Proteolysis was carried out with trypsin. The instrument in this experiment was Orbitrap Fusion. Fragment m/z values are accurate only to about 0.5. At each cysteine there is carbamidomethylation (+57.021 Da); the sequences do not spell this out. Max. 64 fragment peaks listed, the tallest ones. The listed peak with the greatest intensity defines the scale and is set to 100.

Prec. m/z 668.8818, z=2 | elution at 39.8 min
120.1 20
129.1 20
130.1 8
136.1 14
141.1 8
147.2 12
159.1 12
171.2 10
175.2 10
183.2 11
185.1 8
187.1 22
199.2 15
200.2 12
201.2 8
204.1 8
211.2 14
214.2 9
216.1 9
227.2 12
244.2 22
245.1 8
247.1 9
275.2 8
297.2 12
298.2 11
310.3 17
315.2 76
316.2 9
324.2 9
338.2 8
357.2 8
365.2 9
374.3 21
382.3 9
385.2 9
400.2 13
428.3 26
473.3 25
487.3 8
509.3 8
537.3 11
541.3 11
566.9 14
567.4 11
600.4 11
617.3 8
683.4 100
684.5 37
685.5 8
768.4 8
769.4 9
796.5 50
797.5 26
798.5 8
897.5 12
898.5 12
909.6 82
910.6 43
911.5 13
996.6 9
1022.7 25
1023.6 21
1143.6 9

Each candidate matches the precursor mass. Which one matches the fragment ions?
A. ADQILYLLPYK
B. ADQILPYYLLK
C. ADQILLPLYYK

The peptide is ADQILLPLYYK (C). Ion matches (b and y): 9 for A, 8 for B and 11 for C.

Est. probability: 0.99
Explained peaks:
y5: 683.4
y7: 909.6
b3: 315.2
y6: 796.5
y7 13C: 910.6
y5 13C: 684.5
y6 13C: 797.5
b4: 428.3
y8: 1022.7
y3: 473.3
b2: 187.1
y1-H2O: 129.1
y2: 310.3
imm Y: 136.1
a4: 400.2
y1: 147.2
a2: 159.1
b3-H2O: 297.2
b5: 541.3